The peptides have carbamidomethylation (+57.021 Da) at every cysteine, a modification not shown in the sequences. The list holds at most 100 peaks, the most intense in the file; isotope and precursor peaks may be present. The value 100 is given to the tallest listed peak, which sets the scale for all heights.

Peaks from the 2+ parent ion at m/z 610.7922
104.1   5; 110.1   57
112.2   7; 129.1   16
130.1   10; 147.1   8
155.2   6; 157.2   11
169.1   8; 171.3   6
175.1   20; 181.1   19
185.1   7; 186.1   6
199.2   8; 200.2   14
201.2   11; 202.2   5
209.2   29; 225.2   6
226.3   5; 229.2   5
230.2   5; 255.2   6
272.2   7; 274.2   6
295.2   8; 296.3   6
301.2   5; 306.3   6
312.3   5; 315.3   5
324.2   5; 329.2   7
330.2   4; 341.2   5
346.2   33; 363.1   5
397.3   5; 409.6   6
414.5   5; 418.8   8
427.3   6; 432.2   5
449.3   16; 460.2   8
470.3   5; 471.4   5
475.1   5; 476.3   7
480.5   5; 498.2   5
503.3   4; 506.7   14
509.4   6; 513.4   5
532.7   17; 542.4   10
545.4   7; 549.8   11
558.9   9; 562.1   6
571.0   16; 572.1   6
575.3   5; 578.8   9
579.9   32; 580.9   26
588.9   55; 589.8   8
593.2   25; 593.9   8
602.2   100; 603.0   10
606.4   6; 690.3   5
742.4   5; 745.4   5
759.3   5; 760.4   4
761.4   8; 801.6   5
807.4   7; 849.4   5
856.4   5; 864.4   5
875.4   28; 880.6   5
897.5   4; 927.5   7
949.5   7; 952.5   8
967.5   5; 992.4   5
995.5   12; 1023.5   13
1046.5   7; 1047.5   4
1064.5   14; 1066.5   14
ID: no confident match
Observed mass: 1219.570 Da

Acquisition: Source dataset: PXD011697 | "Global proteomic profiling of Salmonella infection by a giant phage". Enzymatic digestion was performed using trypsin. The instrument was Orbitrap Fusion Lumos. Fragment m/z values are accurate only to about 0.5.